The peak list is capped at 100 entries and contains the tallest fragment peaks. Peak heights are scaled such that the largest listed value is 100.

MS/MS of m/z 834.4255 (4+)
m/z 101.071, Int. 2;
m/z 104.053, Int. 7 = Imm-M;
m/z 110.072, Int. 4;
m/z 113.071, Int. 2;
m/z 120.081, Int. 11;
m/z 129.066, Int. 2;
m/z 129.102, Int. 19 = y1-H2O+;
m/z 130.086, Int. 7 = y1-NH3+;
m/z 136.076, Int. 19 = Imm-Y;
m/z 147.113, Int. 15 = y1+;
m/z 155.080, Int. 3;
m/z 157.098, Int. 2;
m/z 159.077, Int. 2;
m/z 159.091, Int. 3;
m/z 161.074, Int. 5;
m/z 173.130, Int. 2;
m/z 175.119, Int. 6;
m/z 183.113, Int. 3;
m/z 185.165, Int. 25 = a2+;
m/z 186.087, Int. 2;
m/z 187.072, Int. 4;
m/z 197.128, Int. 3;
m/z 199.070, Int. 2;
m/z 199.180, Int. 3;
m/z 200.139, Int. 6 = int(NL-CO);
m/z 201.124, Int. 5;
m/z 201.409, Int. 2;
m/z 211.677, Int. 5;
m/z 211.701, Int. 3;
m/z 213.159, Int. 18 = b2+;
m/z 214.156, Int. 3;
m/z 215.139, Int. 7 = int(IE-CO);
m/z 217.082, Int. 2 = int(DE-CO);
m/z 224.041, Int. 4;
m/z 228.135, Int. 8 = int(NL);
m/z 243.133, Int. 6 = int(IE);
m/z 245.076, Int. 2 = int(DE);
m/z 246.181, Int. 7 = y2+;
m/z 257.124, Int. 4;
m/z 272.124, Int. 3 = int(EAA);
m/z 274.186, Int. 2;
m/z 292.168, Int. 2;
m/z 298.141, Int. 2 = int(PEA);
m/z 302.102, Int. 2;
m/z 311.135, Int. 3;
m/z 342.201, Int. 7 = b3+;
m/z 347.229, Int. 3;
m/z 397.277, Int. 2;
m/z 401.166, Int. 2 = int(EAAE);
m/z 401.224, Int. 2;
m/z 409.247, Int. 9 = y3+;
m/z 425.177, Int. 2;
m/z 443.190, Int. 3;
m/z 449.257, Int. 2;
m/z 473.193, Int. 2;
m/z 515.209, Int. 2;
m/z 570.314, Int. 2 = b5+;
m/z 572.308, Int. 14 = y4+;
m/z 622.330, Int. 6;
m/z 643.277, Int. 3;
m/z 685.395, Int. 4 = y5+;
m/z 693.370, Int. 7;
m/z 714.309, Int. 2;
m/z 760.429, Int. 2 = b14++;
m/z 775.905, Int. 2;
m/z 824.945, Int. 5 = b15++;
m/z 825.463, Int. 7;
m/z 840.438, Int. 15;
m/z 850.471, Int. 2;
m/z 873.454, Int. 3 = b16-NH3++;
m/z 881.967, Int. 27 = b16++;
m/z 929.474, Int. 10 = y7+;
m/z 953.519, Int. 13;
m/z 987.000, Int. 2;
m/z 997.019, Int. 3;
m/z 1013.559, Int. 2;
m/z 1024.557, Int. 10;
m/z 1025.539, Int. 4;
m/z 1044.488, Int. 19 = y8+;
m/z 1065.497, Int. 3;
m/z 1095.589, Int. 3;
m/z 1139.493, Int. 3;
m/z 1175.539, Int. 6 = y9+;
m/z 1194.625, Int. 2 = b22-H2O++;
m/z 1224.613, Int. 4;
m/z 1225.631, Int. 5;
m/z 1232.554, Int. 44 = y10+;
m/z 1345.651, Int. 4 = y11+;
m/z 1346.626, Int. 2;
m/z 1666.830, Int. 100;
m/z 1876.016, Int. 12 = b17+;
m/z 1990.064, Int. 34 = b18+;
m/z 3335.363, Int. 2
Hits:
#1 VIELDVRKPTPEAAENLNIGMDEDIYYVK | confident, 99%
Modified residues: none
Calculated monoisotopic mass: 3333.6803 Da
Mass error: -2.2 ppm
Explained intensity: 53%
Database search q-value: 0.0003
Species: Bacillus subtilis
Observed mass: 3333.673 Da
Order not shown by the fragments: V1-I2, L4-D5, V6-A14, E23-D24

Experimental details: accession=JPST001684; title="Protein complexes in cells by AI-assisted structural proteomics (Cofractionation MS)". The sample was taken from Bacillus subtilis subsp. subtilis str. 168. The sample: strain: 168. Enzyme: trypsin. The spectra were recorded on Q Exactive.